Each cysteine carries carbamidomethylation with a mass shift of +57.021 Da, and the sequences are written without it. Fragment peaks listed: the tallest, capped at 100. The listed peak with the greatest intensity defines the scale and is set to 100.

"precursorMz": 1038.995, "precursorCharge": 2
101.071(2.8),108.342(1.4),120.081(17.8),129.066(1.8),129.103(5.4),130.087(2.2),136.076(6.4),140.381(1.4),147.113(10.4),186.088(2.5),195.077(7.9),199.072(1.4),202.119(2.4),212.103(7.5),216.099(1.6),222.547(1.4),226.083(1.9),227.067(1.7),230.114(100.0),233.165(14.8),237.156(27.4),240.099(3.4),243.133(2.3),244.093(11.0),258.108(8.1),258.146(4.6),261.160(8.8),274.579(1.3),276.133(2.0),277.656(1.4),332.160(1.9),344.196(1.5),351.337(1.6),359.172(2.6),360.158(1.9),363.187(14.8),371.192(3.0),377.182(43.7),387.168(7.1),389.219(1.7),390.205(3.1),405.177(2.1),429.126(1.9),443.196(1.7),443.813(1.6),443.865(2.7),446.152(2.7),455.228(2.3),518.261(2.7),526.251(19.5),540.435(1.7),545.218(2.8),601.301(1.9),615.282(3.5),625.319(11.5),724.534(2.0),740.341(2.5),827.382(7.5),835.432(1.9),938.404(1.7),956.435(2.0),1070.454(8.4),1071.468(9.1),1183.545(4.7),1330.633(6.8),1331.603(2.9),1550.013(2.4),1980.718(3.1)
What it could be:
1. TQFIEQFINESDVYSEK (0.99)
Modifications: none
Molecular formula: C93H137N21O33
Monoisotopic mass: 2075.9688 Da
Backbone bonds with an ion: 12 of 16
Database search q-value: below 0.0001
Residues the ladder does not order: T1-Q2, I4-Q6, S15-E16
Interpreted peaks:
y1	147.113
y3	363.187
y4	526.251
y5	625.319
y6	740.341
y7	827.382
y8	956.435
y9	1070.454
y10	1183.545
y11	1330.633
b2	230.114
b3	377.182
y1-H2O	129.103
y1-NH3	130.087
y2-H2O	258.146
y8-H2O	938.404
b2-H2O	212.103
b3-H2O	359.172
b3-NH3	360.158
b5-H2O	601.301
a2	202.119
internal-NE-CO	216.099
internal-NE-H2O	226.083
internal-FI-CO	233.165
internal-EQ-H2O	240.099
internal-IE	243.133
internal-NE	244.093
internal-EQ	258.108
internal-FI	261.160
internal-QF	276.133
internal-IEQ	371.192
internal-EQF-H2O	387.168
internal-QFI	389.219
internal-FIE	390.205
internal-EQF	405.177
internal-NESD	446.152
internal-QFIE	518.261
Q immonium	101.071
F immonium	120.081
Y immonium	136.076

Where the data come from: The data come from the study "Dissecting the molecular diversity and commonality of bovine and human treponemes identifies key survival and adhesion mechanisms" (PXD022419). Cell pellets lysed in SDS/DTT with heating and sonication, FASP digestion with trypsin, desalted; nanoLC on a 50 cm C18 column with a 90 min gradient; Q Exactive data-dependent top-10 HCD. The sample: material: cell pellet. Digestion was done with trypsin. Spectra were acquired on Q Exactive.